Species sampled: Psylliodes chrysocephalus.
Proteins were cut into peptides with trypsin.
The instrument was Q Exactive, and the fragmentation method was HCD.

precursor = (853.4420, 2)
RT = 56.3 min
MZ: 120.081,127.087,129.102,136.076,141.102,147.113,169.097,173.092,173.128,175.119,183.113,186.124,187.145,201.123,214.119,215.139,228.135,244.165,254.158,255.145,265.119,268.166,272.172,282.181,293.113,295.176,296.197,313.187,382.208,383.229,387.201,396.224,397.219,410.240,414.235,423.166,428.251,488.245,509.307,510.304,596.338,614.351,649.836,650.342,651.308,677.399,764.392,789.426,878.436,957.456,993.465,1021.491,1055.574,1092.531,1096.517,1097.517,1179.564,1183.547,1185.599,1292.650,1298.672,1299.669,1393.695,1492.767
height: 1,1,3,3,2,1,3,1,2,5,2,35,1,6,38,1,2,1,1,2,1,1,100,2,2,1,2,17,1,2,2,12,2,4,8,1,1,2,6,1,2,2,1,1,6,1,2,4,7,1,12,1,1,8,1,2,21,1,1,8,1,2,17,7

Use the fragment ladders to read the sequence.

Precursor record: m/z 853.4420 | charge 2+ | neutral mass 1704.869 Da.

y ions: C-terminus first, starting mass water plus a proton (19.018):
y1 175.119: +156.101 = R
y2 272.172: +97.053 = P
y3 387.201: +115.029 = D
y4 488.245: +101.044 = T
y5 651.308: +163.063 = Y
y6 764.392: +113.084 = L/I
y7 878.436: +114.044 = N
y8 993.465: +115.029 = D
y9 1092.531: +99.066 = V
y10 1179.564: +87.033 = S
y11 1292.650: +113.086 = L/I
y12 1393.695: +101.045 = T
y13 1492.767: +99.072 = V
From the final y ion to the whole peptide (MH+): 213.11 = a mass that would fit G + R, or N + V

b ions in order from the N-terminus, measured from a proton (1.007):
b2 214.119: +213.112 = a mass that would fit G + R, or N + V
b3 313.187: +99.068 = V
b4 414.235: +101.048 = T
b6 614.351: +200.116 = a mass that would fit L/I + S, or T + V
b 1055.574: +441.223 = a stretch that the mass alone does not identify

Reading, N- to C-terminus: [213.112 Da]VTLSVDNLYTDPR (unresolved stretches are given as masses). Mass does not tell L from I, so L stands for either.

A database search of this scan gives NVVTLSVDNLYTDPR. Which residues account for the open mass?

213.112: NV, 213.111 by calculation
Total: 1704.868 Da calculated, 1704.869 Da from the precursor.

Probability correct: 99%
Peak labels: 175.119 y1; 272.172 y2; 387.201 y3; 488.245 y4; 651.308 y5; 764.392 y6; 878.436 y7; 993.465 y8; 1092.531 y9; 1179.564 y10; 1292.650 y11; 1393.695 y12; 1492.767 y13; 214.119 b2; 313.187 b3; 414.235 b4; 614.351 b6; 1055.574 b10; 255.145 y2-17; 295.176 b3-18; 396.224 b4-18; 509.307 b5-18; 596.338 b6-18; 186.124 a2; 173.128 int VT-28; 183.113 int VT-18; 187.145 int TL-28; 201.123 int VT; 215.139 int TL; 228.135 int NL; 265.119 int YT; 136.076 imm(Y)